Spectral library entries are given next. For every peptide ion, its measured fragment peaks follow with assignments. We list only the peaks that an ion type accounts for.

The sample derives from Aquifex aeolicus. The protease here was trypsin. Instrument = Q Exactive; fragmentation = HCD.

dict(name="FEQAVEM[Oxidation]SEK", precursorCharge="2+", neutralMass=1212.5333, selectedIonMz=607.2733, MZ=[249.123, 277.119, 460.213, 510.223, 639.266, 738.339, 809.372, 920.411, 937.431], ab=[100, 61, 46, 20, 38, 41, 76, 32, 33], assignment=["a2", "b2", "y8-H2O++", "y4", "y5", "y6", "y7", "y8-NH3", "y8"])
Estimated probability: 99%

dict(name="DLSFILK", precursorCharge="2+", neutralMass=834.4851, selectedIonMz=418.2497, MZ=[199.180, 201.123, 207.113, 227.174, 229.118, 233.164, 235.108, 242.186, 260.196, 261.158, 298.139, 316.152, 348.191, 373.280, 409.247, 445.211, 461.275, 520.351, 607.381], ab=[3, 100, 8, 2, 10, 3, 15, 3, 21, 3, 3, 1, 20, 7, 2, 2, 2, 6, 46], assignment=["int IL-CO", "a2", "int SF-CO", "int IL", "b2", "int FI-CO", "int SF", "y2-H2O", "y2", "int FI", "b3-H2O", "b3", "int LSF", "y3", "precursor-H2O++", "b4-H2O", "int LSFI", "y4", "y5"])
Estimated probability: 95%

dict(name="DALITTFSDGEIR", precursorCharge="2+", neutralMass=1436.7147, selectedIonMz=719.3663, MZ=[159.076, 175.119, 187.071, 215.139, 249.123, 272.159, 288.203, 300.155, 474.267, 514.288, 589.294, 676.326, 823.394, 924.438, 1007.478, 1025.489, 1138.573], ab=[6, 7, 29, 5, 3, 8, 9, 58, 18, 3, 4, 20, 26, 33, 4, 100, 28], assignment=["a2", "y1", "b2", "int IT", "int TF", "a3", "y2", "b3", "y4", "b5", "y5", "y6", "y7", "y8", "y9-H2O", "y9", "y10"])
Estimated probability: 99%